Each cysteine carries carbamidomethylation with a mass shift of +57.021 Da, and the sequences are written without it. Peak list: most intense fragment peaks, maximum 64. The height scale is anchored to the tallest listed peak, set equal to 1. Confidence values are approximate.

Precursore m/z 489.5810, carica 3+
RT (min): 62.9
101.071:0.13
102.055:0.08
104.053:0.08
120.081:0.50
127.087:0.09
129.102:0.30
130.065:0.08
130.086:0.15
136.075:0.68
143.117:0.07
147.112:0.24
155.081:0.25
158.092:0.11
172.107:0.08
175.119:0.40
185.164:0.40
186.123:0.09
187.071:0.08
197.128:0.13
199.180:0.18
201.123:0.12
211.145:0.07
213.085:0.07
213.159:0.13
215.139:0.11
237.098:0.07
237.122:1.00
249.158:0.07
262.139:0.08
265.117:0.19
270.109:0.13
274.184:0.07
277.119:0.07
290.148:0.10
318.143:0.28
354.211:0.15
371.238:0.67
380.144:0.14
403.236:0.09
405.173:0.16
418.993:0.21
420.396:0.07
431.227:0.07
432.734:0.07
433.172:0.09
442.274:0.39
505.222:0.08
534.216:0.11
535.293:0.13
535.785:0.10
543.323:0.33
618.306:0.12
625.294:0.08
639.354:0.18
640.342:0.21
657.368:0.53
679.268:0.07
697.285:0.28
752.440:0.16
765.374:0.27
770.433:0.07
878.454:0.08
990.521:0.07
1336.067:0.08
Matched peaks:
m/z 175.119: y(1) +R
m/z 274.184: y(2) +V
m/z 371.238: y(3) +P
m/z 186.123: y(3)++
m/z 442.274: y(4) +A
m/z 543.323: y(5) +T
m/z 657.368: y(6) +N
m/z 990.521: y(9) +GYL
m/z 265.117: b(2) +TY
m/z 380.144: b(3) +D
m/z 534.216: b(5) +PG
m/z 697.285: b(6) +Y
m/z 158.092: y(1)-NH3
m/z 354.211: y(3)-NH3
m/z 639.354: y(6)-H2O
m/z 640.342: y(6)-NH3
m/z 752.440: y(7)-H2O
m/z 535.293: y(10)-H2O++
m/z 535.785: y(10)-NH3++
m/z 679.268: b(6)-H2O
m/z 237.122: a(2)
m/z 127.087: int PG-CO
m/z 155.081: int PG
m/z 197.128: int PV
m/z 213.085: int DP
m/z 270.109: int DPG
m/z 318.143: int PGY
m/z 431.227: int PGYL
m/z 433.172: int YDPG
m/z 136.075: Y immonium
Candidates, best first:
  TYDPGYLNTAPVR (prob. 0.99)
Share of listed intensity explained: 61% | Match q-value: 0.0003

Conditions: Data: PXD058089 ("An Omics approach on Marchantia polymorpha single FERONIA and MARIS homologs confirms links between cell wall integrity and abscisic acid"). Taxon: Marchantia polymorpha. The proteins underwent trypsin digestion. Fragment spectra were generated by HCD and measured on Q Exactive Plus.